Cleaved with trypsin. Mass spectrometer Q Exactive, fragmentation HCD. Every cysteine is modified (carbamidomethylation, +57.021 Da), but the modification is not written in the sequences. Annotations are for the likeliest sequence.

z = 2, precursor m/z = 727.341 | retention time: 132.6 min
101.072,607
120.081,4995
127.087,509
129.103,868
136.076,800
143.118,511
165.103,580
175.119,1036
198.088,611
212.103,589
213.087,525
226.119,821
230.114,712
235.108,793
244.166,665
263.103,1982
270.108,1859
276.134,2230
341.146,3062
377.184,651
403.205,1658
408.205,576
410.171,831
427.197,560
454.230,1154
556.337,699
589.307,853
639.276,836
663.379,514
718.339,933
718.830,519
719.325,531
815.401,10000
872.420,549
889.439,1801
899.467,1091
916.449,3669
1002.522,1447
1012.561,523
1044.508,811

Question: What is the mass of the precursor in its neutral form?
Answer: 1452.667 Da, where the mass equals 2 times (m/z − 1.00728).

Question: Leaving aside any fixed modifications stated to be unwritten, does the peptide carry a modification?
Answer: No.

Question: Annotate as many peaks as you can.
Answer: 101.072 -> Imm-Q; 120.081 -> Imm-F; 175.119 -> y1; 212.103 -> int(QT-H2O); 230.114 -> int(QT); 235.108 -> a2; 263.103 -> b2; 276.134 -> int(FQ); 377.184 -> int(FQT); 403.205 -> y4; 408.205 -> y8 2+; 410.171 -> b3; 589.307 -> y6; 639.276 -> b5; 718.830 -> parent-NH3 2+; 719.325 -> parent-NH3 2+ iso1; 815.401 -> y8; 916.449 -> y9; 1044.508 -> y10

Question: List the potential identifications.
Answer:
1. FDFQTPESVGGNR (prob. 0.99)

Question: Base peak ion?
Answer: The annotation at m/z 815.401 is y8, which stands for the last 8 residues (PESVGGNR), charge 1+.

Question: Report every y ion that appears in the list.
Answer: y1, y4, y6, y8, y9 and y10.

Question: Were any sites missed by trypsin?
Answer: Missed sites: 0.

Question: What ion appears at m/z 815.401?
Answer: Ion y8 is the peak at m/z 815.401: the last 8 residues (PESVGGNR), charge 1+.